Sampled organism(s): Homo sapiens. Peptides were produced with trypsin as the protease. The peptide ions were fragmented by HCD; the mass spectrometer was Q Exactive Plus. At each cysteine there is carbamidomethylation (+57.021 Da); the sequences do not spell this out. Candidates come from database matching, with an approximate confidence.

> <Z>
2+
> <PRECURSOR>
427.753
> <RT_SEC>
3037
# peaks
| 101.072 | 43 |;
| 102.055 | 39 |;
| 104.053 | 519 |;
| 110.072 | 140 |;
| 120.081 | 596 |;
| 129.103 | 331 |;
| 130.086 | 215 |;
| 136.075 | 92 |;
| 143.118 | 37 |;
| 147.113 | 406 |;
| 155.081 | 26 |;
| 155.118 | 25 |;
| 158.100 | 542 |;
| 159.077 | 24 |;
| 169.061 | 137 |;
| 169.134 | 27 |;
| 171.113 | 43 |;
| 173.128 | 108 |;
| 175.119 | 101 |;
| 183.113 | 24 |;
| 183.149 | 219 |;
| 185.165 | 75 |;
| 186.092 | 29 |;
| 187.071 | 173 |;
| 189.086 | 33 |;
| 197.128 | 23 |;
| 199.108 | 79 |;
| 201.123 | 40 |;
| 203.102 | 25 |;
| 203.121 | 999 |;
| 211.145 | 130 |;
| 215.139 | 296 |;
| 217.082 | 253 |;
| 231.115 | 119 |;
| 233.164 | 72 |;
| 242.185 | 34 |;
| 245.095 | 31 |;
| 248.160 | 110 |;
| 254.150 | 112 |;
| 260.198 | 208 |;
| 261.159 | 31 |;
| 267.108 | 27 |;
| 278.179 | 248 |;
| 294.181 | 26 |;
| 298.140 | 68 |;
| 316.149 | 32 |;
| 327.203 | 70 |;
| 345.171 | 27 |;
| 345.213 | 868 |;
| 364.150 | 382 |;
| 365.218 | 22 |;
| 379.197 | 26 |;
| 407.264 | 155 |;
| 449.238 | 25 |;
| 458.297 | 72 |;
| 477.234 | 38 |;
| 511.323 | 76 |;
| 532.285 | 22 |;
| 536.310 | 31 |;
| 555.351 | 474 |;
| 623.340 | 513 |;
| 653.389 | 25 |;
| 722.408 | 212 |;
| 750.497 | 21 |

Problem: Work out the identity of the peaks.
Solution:
y1: 147.113
y2: 248.160
y3: 345.213
y4: 458.297
y5: 555.351
y5 2+: 278.179
b2: 187.071
y1-H2O: 129.103
y1-NH3: 130.086
y3-H2O: 327.203
b2-H2O: 169.061
b4-H2O: 379.197
a1: 102.055
a2: 159.077

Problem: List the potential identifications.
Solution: EGIPLPTK
P(correct): 99%
Close rivals: none

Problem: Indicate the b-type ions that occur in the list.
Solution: b2.

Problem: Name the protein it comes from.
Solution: Large ribosomal subunit protein uL11m (MRPL11, Q9Y3B7), residues 62 to 69.

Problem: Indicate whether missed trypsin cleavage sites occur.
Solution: Zero.

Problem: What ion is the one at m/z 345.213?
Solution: You are looking at y3 at m/z 345.213, which corresponds to the last 3 residues (PTK), charge 1+.